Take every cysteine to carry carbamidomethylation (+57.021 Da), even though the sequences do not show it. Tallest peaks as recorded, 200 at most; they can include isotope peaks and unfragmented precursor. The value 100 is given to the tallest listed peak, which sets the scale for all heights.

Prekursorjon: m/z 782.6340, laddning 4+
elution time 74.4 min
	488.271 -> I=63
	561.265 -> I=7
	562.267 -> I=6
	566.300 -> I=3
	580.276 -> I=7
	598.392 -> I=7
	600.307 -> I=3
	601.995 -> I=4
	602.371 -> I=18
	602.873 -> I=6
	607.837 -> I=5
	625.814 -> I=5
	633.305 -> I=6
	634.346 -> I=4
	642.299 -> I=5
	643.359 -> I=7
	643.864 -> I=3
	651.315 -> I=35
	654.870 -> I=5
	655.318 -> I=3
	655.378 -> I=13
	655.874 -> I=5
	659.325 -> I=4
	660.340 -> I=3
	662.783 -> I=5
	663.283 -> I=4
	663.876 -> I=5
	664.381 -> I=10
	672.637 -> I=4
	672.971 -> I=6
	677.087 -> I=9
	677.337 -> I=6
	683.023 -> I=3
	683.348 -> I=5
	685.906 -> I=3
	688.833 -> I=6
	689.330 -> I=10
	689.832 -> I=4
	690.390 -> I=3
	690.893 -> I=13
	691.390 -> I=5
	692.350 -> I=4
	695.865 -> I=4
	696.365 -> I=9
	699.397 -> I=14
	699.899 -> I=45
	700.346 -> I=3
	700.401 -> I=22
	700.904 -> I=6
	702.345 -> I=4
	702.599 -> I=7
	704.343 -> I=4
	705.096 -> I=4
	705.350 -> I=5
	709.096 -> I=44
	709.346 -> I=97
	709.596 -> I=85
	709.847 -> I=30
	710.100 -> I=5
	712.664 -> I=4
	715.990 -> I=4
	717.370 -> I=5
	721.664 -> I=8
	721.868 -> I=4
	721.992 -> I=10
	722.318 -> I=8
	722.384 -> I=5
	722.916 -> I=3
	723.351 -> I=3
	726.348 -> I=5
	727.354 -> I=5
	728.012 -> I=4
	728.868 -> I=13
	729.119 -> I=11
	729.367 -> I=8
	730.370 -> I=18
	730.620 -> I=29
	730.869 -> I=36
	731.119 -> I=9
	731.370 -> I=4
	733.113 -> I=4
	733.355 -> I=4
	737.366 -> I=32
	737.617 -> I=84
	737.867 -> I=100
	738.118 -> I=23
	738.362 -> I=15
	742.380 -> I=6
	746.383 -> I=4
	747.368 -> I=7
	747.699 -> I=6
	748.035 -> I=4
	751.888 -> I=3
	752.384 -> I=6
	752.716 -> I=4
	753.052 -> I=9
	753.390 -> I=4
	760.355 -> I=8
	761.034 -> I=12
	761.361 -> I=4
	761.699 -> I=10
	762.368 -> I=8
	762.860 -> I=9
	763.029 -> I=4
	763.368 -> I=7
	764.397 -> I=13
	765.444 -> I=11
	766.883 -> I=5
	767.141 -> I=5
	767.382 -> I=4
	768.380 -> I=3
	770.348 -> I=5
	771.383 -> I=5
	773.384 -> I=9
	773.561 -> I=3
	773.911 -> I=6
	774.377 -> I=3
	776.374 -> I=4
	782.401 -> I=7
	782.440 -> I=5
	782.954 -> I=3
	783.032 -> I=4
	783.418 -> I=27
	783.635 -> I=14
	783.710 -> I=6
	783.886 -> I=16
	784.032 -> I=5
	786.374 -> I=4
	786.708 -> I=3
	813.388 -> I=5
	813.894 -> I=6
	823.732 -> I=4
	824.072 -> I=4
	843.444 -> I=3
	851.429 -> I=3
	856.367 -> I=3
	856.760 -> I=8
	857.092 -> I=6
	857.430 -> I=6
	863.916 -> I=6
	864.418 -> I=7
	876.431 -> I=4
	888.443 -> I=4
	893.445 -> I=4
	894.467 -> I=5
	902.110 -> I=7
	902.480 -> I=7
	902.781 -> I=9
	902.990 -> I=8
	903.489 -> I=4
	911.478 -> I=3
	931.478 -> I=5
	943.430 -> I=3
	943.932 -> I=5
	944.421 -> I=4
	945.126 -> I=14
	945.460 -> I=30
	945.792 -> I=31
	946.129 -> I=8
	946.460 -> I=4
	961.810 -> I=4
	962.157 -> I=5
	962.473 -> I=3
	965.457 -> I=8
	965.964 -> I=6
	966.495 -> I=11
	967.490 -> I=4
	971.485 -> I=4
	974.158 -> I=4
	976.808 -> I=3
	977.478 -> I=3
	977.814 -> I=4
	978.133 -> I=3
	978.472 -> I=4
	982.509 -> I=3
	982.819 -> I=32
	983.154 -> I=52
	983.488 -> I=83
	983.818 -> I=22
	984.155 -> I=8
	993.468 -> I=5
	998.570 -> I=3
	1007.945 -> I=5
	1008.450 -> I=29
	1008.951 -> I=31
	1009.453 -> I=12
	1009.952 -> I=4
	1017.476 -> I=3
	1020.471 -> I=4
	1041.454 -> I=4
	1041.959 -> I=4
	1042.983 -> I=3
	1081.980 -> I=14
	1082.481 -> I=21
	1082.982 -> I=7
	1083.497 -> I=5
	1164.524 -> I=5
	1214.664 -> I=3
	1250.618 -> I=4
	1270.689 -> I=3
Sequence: TDNRIIEENLGKHGLICM[Oxidation]EDLVHEIY
Confidence in the match: very likely, 90%
Monoisotopic mass: 3126.5114 Da
Bond coverage: 12 of 25
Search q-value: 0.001
Source protein: 60S ribosomal protein L7 (CHLRE_12g537800v5, A0A2K3D598)
Residues: 161-186
Taxon: Chlamydomonas reinhardtii
Stretches of unproven order: T1-I5, I6-E8, N9-L10, G11-I16, D20-L21
Annotated peaks: y4 (561.265) | y5 (660.340) | y7 (888.443) | y8 (1017.476) | y9 (1164.524) | y10(2+) (662.783) | y16(2+) (965.457) | b5 (600.307) | b8 (971.485) | b16(2+) (902.480) | b16(3+) (601.995) | b17(2+) (982.509) | b18(3+) (704.343) | b19(3+) (747.368) | b23(3+) (902.110) | b24(3+) (945.126) | b25(3+) (982.819) | b6-NH3 (696.365) | b13-H2O(2+) (751.888) | b13-NH3(2+) (752.384) | y10(2+) iso1 (663.283) | b19(3+) iso1 (747.699) | b19(3+) iso2 (748.035) | b24(3+) iso1 (945.460) | b24(3+) iso2 (945.792) | b24(3+) iso3 (946.129) | y16(2+) iso1 (965.964) | b25(3+) iso1 (983.154) | b25(3+) iso2 (983.488) | b25(3+) iso3 (983.818)

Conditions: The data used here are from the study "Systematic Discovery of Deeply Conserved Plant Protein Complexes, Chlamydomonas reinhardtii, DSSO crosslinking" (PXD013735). The sample under study is from Chlamydomonas reinhardtii. Conditions of this sample: run type: fraction series; strain: UTEX 90; material: whole-cell native extract; treatment: DSSO crosslinking (0.5 mM, 1 hour); extract: size exclusion chromatography fraction of native extract; fraction: SEC fraction 15. Enzymatic digestion was performed using chymotrypsin. MS instrument: Orbitrap Fusion Lumos | fragmentation: CID.